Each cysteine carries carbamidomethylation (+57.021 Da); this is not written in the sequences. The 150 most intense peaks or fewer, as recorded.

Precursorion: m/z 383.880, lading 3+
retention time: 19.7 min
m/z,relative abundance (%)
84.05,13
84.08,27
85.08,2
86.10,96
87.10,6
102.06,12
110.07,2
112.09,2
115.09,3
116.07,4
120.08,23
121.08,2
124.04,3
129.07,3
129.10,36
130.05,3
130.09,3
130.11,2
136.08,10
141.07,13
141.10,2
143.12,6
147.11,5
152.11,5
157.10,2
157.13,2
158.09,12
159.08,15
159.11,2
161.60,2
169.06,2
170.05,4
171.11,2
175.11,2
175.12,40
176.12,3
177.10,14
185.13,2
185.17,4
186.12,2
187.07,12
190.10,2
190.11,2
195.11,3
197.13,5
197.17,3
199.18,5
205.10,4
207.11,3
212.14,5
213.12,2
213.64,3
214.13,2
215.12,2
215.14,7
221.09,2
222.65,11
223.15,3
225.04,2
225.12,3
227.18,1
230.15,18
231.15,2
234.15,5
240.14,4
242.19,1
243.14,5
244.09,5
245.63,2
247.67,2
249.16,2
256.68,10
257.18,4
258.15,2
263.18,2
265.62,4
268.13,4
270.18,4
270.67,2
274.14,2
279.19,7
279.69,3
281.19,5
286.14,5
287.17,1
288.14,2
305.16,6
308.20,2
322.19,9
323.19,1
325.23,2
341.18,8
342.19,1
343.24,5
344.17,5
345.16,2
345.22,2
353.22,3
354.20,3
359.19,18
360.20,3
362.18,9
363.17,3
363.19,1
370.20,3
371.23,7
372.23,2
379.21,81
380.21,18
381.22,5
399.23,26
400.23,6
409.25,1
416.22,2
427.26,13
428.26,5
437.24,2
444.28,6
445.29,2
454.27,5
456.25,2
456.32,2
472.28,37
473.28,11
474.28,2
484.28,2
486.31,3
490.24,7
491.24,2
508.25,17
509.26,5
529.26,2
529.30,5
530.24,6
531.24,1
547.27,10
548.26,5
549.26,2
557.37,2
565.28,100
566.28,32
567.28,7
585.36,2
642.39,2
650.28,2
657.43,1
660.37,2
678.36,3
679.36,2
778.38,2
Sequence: TKELIGEGFR
Estimated probability: 99%
Mods: none
Chemical formula: C51H84N14O16
Cleavages seen: 8 of 9
Precursor neutral mass: 1148.618 Da
Order taken from the database: T1-K2
Annotation: immonium E-H2O = 84.05; immonium K-NH3 = 84.08; immonium K-NH3 M+1 = 85.08; immonium L/I = 86.10; immonium L/I M+1 = 87.10; immonium E = 102.06; immonium R-NH3 = 112.09; immonium F = 120.08; immonium F M+1 = 121.08; int IG-CO = 143.12; y1-NH3+ = 158.09; int GE-CO = 159.08; y2++ = 161.60; int GE-H2O = 169.06; int IG = 171.11; y1+ = 175.12; y1+ M+1 = 176.12; int GF-CO = 177.10; int GE = 187.07; y3++ = 190.11; int LI-CO = 199.18; int GF = 205.10; b2-H2O+ = 212.14; b2-NH3+ = 213.12; int EL-CO = 215.14; int EL-H2O = 225.12; int LI = 227.18; b2+ = 230.15; b2+ M+1 = 231.15; int KE-H2O = 240.14; int EL = 243.14; int GEG = 244.09; y4-H2O++ = 245.63; int KE = 258.15; y5-H2O++ = 274.14; y2-NH3+ = 305.16; y2+ = 322.19; y2+ M+1 = 323.19; b3-H2O+ = 341.18; b3-H2O+ M+1 = 342.19; int KEL-H2O = 353.22; b3+ = 359.19; b3+ M+1 = 360.20; y3-NH3+ = 362.18; y3-NH3+ M+1 = 363.19; int KEL = 371.23; int KEL M+1 = 372.23; y3+ = 379.21; y3+ M+1 = 380.21; y3+ M+2 = 381.22; a4+ = 444.28; a4+ M+1 = 445.29; b4-H2O+ = 454.27; b4+ = 472.28; b4+ M+1 = 473.28; b4+ M+2 = 474.28; y4-H2O+ = 490.24; y4-H2O+ M+1 = 491.24; y4+ = 508.25; y4+ M+1 = 509.26; y5-H2O+ = 547.27; y5-NH3+ = 548.26; y5-NH3+ M+1 = 549.26; a5+ = 557.37; y5+ = 565.28; y5+ M+1 = 566.28; y5+ M+2 = 567.28; b5+ = 585.36; b6+ = 642.39; y6+ = 678.36; y6+ M+1 = 679.36

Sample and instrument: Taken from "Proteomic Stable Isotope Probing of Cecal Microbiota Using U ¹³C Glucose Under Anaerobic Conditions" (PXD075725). The sample: organism: mouse cecal microbiota; treatment: 100% U-13C glucose labelling; medium: deoxygenated M9 medium with 0.3 g/L sodium thioglycolate; setting: anaerobic incubation. enzyme=trypsin. Instrument = Orbitrap Fusion Lumos; fragmentation = HCD.